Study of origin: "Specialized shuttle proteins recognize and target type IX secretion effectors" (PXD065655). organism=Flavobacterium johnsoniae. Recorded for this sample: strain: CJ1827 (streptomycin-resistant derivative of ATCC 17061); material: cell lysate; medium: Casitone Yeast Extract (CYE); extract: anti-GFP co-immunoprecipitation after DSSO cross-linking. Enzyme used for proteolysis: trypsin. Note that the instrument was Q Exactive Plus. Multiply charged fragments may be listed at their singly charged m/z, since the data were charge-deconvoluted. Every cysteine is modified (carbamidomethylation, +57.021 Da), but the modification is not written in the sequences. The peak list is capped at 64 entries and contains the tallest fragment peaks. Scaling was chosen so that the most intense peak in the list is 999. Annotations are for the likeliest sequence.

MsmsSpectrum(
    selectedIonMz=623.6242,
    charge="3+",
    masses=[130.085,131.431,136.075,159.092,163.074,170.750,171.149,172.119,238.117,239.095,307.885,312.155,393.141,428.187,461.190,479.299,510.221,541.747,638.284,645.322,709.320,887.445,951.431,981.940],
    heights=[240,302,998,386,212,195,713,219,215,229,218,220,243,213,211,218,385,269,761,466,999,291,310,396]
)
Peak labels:
mz,ion
130.085,y1-NH3
136.075,Imm-Y
312.155,b3-H2O
393.141,internal YND
510.221,y4
638.284,y5
645.322,y6-CH4SO
709.320,y6
887.445,y8-CH4SO
951.431,y8
Sequence: ETVYNDPVEIAQDM[Oxidation]TK
Probability: 90%
Lower-ranked matches: none in contention
Modified residues: oxidation on M14; Share of listed intensity explained: 55%; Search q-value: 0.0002; Protein match: 5'-nucleotidase (SAMN05444388_104103, A0A1M6V6T4); Protein positions: 188-203